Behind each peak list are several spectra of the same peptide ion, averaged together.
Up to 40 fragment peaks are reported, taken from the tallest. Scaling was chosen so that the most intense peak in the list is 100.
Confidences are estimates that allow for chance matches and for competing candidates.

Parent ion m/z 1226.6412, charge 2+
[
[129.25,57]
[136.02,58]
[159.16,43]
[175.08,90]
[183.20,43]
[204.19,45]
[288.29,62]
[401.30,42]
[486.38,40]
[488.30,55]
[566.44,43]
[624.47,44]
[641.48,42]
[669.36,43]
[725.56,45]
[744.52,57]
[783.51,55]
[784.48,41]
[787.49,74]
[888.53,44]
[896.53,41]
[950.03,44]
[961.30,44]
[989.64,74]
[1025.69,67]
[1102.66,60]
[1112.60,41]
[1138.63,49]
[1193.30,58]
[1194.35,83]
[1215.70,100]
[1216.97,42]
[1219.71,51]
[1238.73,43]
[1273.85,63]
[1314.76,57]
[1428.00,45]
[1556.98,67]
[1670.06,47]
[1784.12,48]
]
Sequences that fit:
  SEAIMHNIELVLLTTPTTPTDR (high)
PTMs: none; Share of listed intensity explained: 57%; Cleavages seen: 15 of 21; Order not fixed by the main ion series: S1-A3, P16-T18, P19-D21
Annotated peaks: y1 175.08 | b3 288.29 | b4 401.30 | y4 488.30 | b6 669.36 | b7 783.51 | y7 787.49 | y8 888.53 | b8 896.53 | y17²⁺ 961.30 | y9 989.64 | b9 1025.69 | y10 1102.66 | b10 1138.63 | y11 1215.70 | b11-H2O 1219.71 | y12 1314.76 | y13 1428.00 | y14 1556.98 | y15 1670.06 | y16 1784.12

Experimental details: The sample comes from Zea mays. Ion dissociation was performed by HCD. Low-resolution MS/MS; allow 0.5 m/z on fragment masses.